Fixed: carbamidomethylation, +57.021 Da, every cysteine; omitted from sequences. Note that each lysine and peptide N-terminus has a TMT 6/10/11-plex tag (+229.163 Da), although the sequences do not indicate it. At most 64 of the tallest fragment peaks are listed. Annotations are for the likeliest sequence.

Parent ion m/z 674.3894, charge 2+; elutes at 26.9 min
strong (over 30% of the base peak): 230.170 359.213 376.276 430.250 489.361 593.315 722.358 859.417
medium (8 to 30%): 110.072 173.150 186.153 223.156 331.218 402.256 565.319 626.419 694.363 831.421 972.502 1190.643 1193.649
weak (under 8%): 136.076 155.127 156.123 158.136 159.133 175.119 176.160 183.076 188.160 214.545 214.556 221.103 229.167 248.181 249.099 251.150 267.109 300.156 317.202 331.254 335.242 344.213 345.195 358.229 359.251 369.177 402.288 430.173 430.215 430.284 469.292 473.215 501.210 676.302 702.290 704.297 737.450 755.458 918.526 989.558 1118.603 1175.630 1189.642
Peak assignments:
376.276	y1
489.361	y2
626.419	y3
755.458	y4
918.526	y5
989.558	y6
359.213	b1
430.250	b2
593.315	b3
722.358	b4
859.417	b5
430.215	b5(2+)
972.502	b6
359.251	y1-NH3
737.450	y4-H2O
331.218	a1
402.256	a2
565.319	a3
694.363	a4
831.421	a5
223.156	internal HI-CO
249.099	internal EH-H2O
251.150	internal HI
267.109	internal EH
430.173	internal YEH
501.210	internal AYEH
110.072	immonium H
136.076	immonium Y
230.170	cleaved tag
Call: EAYEHIK 99%
PTMs: only the fixed ones
Molecular formula: C56[13C]8H100N12[15N]2O17
Calculated monoisotopic mass: 1346.7600 Da
Precursor mass error: +3.2 ppm
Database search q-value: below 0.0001
From protein: Nebulin (Neb, A0A571BF58)
Position in protein: 5711-5717
Taxon: Mus musculus
Measured neutral mass: 1346.764 Da
Residues the ladder does not order: none

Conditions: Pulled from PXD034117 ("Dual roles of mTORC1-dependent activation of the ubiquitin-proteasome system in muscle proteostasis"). Sample species: Mus musculus. Experimental condition: material: skeletal muscle. The digesting enzyme was trypsin. Tandem mass spectra were obtained on Q Exactive HF.